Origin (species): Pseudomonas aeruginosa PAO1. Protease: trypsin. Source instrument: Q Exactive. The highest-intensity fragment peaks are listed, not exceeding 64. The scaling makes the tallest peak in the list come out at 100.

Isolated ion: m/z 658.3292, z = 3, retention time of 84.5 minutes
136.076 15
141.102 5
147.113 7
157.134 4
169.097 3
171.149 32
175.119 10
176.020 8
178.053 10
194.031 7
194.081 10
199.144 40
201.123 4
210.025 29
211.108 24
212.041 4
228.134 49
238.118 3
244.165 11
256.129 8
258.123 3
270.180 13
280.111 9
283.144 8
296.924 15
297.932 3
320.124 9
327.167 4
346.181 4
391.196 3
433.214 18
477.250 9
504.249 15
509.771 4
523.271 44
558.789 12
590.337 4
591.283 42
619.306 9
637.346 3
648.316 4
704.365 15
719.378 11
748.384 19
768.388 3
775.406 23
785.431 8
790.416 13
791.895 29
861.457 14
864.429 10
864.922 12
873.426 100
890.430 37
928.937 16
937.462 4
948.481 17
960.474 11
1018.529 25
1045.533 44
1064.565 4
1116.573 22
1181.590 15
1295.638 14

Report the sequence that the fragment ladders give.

The neutral mass of the precursor (m/z 658.3292, 3+) is 1971.966 Da.

y ions in order from the C-terminus, measured from water plus a proton (19.018):
y1 175.119: +156.101 = R
y3 346.181: +171.062 = possibly G + N
y4 433.214: +87.033 = S
y5 504.249: +71.035 = A
y6 591.283: +87.034 = S
y7 704.365: +113.082 = L/I
y8 775.406: +71.041 = A
y9 890.430: +115.024 = D
y10 1018.529: +128.099 = K
y11 1181.590: +163.061 = Y
y12 1295.638: +114.048 = N
The gap from the last y ion to the whole peptide (MH+) is 677.34, which corresponds to an unresolved gap

b ions in order from the N-terminus, measured from a proton (1.007):
b2 228.134: +227.127 = possibly A + R, or L/I + N, or Q + V
b3 391.196: +163.062 = Y

From b 391.196, y 1295.638 and the neutral mass: 287.15 = possibly M + R, or T + W

Reading, N- to C-terminus: [gap 227.127]Y[gap 287.15]NYKDALSAS[gap 171.062]R (unresolved stretches are given as masses). Each L may be isoleucine.

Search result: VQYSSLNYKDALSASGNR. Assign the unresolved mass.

227.127 = VQ (calculated 227.127)
287.15 = SSL (calculated 287.148)
171.062 = GN (calculated 171.064)
Calculated mass 1971.965 Da; observed 1971.966 Da.

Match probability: 0.99
Ion assignments: 136.076 imm Y; 175.119 y1; 201.123 SL internal; 211.108 b2-17; 228.134 b2; 346.181 y3; 391.196 b3; 433.214 y4; 504.249 y5; 509.771 y10^2; 591.283 y6; 648.316 y12^2; 704.365 y7; 748.384 y14^2; 775.406 y8; 791.895 y15^2; 864.429 y16-18^2; 864.922 y16-17^2; 873.426 y16^2; 890.430 y9; 928.937 y17-17^2; 937.462 y17^2; 1018.529 y10; 1181.590 y11; 1295.638 y12
Probably mixed in: VVAPSAAELAQMK/2 at m/z 657.86, with 147.113 y1; 199.144 b2; 270.180 b3; 477.250 y4; 590.337 y5; 719.378 y6; 790.416 y7; 948.481 y9; 1045.533 y10; 1116.573 y11